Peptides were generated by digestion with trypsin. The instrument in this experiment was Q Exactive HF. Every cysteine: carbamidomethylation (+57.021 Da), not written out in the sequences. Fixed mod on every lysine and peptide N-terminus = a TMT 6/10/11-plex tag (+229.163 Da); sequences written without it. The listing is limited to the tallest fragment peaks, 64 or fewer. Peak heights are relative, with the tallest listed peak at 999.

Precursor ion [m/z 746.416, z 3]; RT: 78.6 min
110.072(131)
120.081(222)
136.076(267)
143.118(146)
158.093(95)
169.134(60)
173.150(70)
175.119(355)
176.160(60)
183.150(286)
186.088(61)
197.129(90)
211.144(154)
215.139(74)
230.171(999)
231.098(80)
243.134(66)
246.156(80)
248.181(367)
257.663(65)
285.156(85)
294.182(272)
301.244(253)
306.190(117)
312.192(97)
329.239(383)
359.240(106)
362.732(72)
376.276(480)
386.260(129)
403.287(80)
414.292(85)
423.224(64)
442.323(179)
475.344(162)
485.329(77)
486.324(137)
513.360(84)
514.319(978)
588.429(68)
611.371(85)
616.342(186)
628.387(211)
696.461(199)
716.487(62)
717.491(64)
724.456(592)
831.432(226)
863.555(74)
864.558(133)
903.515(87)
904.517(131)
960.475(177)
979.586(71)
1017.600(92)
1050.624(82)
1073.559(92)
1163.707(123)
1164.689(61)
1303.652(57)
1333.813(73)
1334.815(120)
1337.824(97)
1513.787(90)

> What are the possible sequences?
VGQPLPLTELESQGAELAR (confident)

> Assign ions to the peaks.
ion	m/z
whole tag	230.171
b3	514.319
b5	724.456
b1	329.239
y1	175.119
internal PLT-18	294.182
a1	301.244
y8	831.432
a5	696.461
y6	616.342
y9	960.475
a3	486.324
b2	386.260
y3	359.240
internal PLT	312.192
y1-17	158.093
y10	1073.559
y14	1513.787
b4	611.371
y2	246.156
b9	1164.689
y12	1303.652
Probably mixed in: VLADFGAIVK (2+), giving y1 376.276, b2 442.323, y2 475.344, b3 513.360, y3 588.429, b4 628.387, y5 716.487, y6 863.555, b7 903.515